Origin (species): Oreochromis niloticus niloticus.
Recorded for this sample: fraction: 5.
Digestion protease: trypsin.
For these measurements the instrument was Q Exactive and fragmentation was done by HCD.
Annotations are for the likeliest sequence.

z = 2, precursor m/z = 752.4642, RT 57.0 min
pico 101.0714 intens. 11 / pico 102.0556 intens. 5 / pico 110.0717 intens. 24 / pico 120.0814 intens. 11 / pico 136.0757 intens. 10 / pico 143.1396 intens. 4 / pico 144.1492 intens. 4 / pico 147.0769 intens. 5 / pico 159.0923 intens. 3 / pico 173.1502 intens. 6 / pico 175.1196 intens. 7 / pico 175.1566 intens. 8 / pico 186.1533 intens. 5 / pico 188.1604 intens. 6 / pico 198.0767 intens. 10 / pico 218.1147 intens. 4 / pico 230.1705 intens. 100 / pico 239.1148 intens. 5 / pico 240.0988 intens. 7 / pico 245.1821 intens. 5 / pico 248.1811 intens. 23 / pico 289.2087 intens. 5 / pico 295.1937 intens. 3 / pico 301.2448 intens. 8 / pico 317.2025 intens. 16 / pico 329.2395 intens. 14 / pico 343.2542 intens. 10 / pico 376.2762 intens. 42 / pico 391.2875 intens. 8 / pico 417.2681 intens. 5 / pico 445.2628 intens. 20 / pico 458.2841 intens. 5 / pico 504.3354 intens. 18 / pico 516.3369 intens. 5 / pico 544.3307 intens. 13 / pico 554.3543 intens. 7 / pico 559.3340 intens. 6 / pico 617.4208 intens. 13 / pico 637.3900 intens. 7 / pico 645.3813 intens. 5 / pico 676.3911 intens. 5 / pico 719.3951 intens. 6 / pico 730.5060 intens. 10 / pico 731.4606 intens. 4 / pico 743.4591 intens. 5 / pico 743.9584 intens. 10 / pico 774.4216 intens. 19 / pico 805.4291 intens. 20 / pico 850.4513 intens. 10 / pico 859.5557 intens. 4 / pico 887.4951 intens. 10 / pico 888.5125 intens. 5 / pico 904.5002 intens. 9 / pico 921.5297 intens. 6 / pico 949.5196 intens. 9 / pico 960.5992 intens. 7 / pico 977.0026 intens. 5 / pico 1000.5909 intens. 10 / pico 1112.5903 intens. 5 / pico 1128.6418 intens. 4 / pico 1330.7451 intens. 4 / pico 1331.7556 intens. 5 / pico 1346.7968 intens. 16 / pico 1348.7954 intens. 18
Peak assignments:
| m/z | ion |
|---|---|
| 376.2762 | y1+ |
| 504.3354 | y2+ |
| 617.4208 | y3+ |
| 730.5060 | y4+ |
| 859.5557 | y5+ |
| 960.5992 | y6+ |
| 317.2025 | b1+ |
| 445.2628 | b2+ |
| 544.3307 | b3+ |
| 645.3813 | b4+ |
| 774.4216 | b5+ |
| 1000.5909 | b7+ |
| 1128.6418 | b8+ |
| 289.2087 | a1+ |
| 417.2681 | a2+ |
| 516.3369 | a3+ |
| 743.4591 | parent-H2O++ |
| 743.9584 | parent-NH3++ |
| 101.0714 | imm(Q) |
| 102.0556 | imm(E) |
| 230.1705 | tag ion |
Best hit: (tmt)-SQVTELIQK(tmt)
Match confidence: tentative
Next best: (tmt)-SQVTELLQK(tmt) (tentative)
Observed mass: 1502.914 Da